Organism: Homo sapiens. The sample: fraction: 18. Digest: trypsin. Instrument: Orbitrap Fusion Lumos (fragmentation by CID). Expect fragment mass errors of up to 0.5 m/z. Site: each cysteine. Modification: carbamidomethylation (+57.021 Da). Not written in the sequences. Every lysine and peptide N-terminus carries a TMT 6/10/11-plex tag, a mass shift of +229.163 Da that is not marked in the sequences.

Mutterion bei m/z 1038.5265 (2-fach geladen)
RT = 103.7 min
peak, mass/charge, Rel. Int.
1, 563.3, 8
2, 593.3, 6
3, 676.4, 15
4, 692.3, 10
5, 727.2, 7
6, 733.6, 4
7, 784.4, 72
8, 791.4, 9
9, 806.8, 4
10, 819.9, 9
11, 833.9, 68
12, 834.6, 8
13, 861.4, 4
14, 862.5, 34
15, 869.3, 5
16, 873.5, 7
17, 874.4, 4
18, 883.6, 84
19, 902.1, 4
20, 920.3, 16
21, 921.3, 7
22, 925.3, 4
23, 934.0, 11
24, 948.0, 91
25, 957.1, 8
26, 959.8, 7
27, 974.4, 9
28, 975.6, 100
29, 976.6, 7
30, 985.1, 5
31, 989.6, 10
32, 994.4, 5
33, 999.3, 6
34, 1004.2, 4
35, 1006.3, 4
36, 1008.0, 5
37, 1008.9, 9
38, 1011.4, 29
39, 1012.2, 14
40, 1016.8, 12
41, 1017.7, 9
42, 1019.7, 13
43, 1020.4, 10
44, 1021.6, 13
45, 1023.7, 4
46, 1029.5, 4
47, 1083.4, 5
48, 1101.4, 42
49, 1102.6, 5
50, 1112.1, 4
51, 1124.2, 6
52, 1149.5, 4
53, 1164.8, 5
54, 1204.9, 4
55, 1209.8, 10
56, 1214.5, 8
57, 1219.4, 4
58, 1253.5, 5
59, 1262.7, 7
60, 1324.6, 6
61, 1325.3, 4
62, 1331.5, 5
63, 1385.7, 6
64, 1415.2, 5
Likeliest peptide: AVYLGELPHDQDVVEY [0.99]
Mods: only the fixed ones; Error: -1.4 ppm; Bonds covered: 10 of 15; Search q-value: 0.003; Protein match: UDP-glucose:glycoprotein glucosyltransferase 1 (UGGT1, Q9NYU2); Position in protein: 669-684; Species: Homo sapiens
Peak identities: b3 (563.3), b4 (676.4), b12++ (784.4), b13++ (833.9), a6 (834.6), b6 (862.5), b14++ (883.6), b15++ (948.0), b7 (975.6), b7 M+1 (976.6), y9-H2O (1083.4), y9 (1101.4), y9 M+1 (1102.6), b9 (1209.8), y10 (1214.5), b10 (1324.6)